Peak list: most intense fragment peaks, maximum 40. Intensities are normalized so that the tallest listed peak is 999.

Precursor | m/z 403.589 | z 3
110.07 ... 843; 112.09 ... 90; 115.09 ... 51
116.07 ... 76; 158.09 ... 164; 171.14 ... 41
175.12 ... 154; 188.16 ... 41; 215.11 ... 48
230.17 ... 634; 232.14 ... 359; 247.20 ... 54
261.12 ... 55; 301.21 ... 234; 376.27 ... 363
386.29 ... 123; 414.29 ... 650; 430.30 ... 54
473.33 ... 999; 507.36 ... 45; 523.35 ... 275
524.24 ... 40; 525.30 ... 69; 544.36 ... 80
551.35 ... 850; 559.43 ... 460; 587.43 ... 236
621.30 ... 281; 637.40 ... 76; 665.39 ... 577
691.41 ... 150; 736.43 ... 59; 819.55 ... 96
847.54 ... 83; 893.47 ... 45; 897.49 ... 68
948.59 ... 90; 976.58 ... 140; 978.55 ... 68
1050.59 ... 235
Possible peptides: {"[TMT6plex]-AIHNAPK[TMT6plex]": "99%"}
Modified residues: a TMT 6/10/11-plex tag on the N-terminus and a TMT 6/10/11-plex tag on K7 | Chemical formula: C49[13C]8H95N13[15N]2O13 | Matched intensity: 64% | Bond coverage: 6 of 6 | Protein match: SCP domain-containing protein (NEMVEDRAFT_v1g124935, A7SNJ3) | Protein's organism: Nematostella vectensis | Order taken from the database: none
Matched peaks:
* 376.27 = y1
* 473.33 = y2
* 544.36 = y3
* 301.21 = b1
* 414.29 = b2
* 551.35 = b3
* 665.39 = b4
* 736.43 = b5
* 386.29 = a2
* 523.35 = a3
* 637.40 = a4
* 110.07 = H immonium
* 230.17 = cleaved tag

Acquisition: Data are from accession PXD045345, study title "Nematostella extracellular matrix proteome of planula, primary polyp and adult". Sample species: Nematostella vectensis. Recorded for this sample: material: decellularized mesoglea (extracellular matrix). Digestion: trypsin. The experiment used Q Exactive as its mass spectrometer.